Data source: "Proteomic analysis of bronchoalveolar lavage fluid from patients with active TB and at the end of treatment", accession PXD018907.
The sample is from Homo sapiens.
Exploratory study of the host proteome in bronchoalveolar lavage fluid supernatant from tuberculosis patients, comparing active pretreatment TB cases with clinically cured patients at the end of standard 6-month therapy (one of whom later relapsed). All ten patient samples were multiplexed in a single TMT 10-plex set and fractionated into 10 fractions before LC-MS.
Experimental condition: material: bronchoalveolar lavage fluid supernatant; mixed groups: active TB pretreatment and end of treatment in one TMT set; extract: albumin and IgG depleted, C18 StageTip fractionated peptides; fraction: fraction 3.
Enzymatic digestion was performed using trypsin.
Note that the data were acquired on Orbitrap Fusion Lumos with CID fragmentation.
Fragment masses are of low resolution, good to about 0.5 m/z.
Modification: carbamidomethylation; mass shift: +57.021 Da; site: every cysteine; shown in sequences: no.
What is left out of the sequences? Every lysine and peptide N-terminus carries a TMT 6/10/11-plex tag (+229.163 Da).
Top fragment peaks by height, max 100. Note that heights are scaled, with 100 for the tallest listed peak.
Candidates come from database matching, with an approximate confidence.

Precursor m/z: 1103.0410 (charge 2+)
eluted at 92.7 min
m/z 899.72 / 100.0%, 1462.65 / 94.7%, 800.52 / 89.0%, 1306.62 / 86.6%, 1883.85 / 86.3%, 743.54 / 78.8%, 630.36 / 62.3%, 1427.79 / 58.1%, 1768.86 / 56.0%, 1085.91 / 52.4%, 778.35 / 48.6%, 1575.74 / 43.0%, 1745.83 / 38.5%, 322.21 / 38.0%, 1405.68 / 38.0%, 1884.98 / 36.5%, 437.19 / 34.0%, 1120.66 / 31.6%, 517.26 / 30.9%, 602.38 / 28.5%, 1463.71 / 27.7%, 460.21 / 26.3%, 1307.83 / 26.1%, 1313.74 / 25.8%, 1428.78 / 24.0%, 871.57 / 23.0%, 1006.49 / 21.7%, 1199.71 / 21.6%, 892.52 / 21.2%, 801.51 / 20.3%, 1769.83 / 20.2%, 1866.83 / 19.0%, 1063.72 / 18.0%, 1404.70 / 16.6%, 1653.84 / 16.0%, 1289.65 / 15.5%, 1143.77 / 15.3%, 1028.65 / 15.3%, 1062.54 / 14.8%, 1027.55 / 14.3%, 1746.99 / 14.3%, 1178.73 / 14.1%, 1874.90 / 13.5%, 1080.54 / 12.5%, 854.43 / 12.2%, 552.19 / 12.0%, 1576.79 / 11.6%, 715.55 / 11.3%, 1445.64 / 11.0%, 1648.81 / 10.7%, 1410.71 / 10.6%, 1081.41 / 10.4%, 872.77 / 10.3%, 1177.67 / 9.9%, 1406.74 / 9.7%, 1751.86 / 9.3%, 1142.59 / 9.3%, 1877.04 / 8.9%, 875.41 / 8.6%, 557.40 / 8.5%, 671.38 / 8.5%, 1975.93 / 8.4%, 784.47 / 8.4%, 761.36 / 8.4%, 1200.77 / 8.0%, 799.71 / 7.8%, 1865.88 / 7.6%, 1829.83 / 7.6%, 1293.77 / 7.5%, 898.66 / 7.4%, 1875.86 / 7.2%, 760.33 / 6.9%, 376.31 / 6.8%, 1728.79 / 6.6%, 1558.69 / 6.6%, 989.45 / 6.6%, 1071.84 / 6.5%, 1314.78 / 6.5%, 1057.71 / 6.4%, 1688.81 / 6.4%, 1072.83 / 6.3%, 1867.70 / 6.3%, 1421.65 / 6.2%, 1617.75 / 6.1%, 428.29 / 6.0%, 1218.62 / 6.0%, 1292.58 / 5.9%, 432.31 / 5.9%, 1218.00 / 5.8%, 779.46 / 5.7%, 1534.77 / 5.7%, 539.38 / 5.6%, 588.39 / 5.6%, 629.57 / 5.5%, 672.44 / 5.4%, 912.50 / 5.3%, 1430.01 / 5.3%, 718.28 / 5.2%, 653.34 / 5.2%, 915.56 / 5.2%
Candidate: TEGLLGVWNNNPEDDFR (99%)
Chemical formula: C94[13C]4H146N25[15N]O32
Calculated monoisotopic mass: 2204.0701 Da
Explained intensity: 77%
Bonds covered: 14 of 16
Organism: Homo sapiens
Observed mass: 2204.067 Da
Residues whose order the peaks leave open: P12-E13, F16-R17
Explained peaks:
322.21 → y2 +FR
437.19 → y3 +D
552.19 → y4 +D
778.35 → y6 +PE
892.52 → y7 +N
1006.49 → y8 +N
1120.66 → y9 +N
1306.62 → y10 +W
1405.68 → y11 +V
1462.65 → y12 +G
1575.74 → y13 +L
1688.81 → y14 +L
1745.83 → y15 +G
1874.90 → y16 +E
460.21 → b2 +TE
517.26 → b3 +G
630.36 → b4 +L
743.54 → b5 +L
800.52 → b6 +G
899.72 → b7 +V
1199.71 → b9 +WN
1313.74 → b10 +N
1427.79 → b11 +N
1653.84 → b13 +PE
1768.86 → b14 +D
1883.85 → b15 +D
760.33 → y6-H2O
761.36 → y6-NH3
875.41 → y7-NH3
989.45 → y8-NH3
1445.64 → y12-NH3
1558.69 → y13-NH3
1728.79 → y15-NH3
1410.71 → b11-NH3
1751.86 → b14-NH3
1865.88 → b15-H2O
1866.83 → b15-NH3
432.31 → a2
602.38 → a4
715.55 → a5
871.57 → a7
1057.71 → a8
779.46 → y6 isotope
801.51 → b6 isotope
1200.77 → b9 isotope
1314.78 → b10 isotope
1406.74 → y11 isotope
1428.78 → b11 isotope
1463.71 → y12 isotope
1576.79 → y13 isotope
1746.99 → y15 isotope
1769.83 → b14 isotope
1867.70 → b15-NH3 isotope
1875.86 → y16 isotope
1884.98 → b15 isotope